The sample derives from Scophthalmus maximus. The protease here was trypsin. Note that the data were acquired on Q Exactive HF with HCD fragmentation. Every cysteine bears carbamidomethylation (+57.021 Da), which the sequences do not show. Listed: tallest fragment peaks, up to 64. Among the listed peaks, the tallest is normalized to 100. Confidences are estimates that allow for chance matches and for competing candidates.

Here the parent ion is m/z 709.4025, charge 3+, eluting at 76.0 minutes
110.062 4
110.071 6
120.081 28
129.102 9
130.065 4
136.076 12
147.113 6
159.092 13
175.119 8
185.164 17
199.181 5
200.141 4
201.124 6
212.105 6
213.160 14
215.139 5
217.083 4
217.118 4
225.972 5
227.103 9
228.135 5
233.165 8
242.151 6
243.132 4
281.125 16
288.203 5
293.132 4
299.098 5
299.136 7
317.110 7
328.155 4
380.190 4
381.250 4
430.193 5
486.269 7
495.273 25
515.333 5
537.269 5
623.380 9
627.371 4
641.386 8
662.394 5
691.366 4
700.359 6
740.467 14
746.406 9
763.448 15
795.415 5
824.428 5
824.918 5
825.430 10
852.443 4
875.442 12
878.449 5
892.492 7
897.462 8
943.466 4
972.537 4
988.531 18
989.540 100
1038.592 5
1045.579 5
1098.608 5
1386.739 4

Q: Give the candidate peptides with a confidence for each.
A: IVLESVVPNSVPETFINIR, very strong, 99%

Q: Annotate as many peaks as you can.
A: 120.081 immonium F, 175.119 y_1+, 185.164 a_2+, 200.141 internal IN-CO, 212.105 internal PN, 213.160 b_2+, 215.139 internal LE-CO, 217.083 internal ES, 227.103 internal PE, 228.135 internal IN, 243.132 internal LE, 281.125 internal PNS-H2O, 288.203 y_2+, 299.136 internal PNS, 486.269 y_8-H2O++, 495.273 y_8++, 515.333 y_4+, 623.380 b_6-H2O+, 641.386 b_6+, 662.394 y_5+, 740.467 b_7+, 763.448 y_6+, 892.492 y_7+, 989.540 y_8+, 1038.592 b_10+, 1386.739 y_12+